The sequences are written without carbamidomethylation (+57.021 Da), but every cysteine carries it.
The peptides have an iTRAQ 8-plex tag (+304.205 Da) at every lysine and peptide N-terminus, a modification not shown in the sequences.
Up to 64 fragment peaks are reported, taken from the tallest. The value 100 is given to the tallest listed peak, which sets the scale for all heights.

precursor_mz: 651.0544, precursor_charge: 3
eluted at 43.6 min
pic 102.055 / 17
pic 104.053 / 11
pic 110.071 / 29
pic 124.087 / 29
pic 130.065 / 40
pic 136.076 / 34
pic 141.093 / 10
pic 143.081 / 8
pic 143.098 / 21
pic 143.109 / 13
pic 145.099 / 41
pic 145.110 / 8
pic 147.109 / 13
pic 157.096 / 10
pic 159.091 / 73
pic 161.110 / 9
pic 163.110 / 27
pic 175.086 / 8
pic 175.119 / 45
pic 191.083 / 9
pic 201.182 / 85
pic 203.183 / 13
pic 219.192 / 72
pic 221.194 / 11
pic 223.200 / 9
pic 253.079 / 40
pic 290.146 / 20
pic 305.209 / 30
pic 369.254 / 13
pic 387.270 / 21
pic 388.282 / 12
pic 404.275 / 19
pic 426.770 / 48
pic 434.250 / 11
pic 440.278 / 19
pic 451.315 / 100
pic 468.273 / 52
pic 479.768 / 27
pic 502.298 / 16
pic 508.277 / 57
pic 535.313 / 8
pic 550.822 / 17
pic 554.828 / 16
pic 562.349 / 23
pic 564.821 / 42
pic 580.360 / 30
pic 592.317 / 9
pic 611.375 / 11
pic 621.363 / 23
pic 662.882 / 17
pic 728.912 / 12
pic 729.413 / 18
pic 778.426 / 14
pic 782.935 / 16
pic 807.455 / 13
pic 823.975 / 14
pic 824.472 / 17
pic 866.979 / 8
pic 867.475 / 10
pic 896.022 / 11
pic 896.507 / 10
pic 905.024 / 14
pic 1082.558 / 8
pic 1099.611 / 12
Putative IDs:
1) KDQQILDDVLR (favoured, 75%)
2) something unlisted (outside chance, 25%)
Precursor neutral mass: 1950.141 Da
Ion assignments: {"y1+": 175.119, "b1++": 369.254, "y3+": 387.270, "b2++": 426.770, "y4+": 502.298, "b4++": 554.828, "b5++": 611.375, "b8++": 782.935, "b9-NH3++": 823.975, "b9-NH3++ M+1": 824.472, "y9+": 1099.611}

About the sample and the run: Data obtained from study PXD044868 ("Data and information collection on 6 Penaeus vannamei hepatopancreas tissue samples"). Sample from Penaeus vannamei. The sample: material: hepatopancreas; treatment: white spot syndrome virus infection; time: 12 h post infection. The proteins underwent trypsin digestion. MS/MS acquired on Q Exactive HF.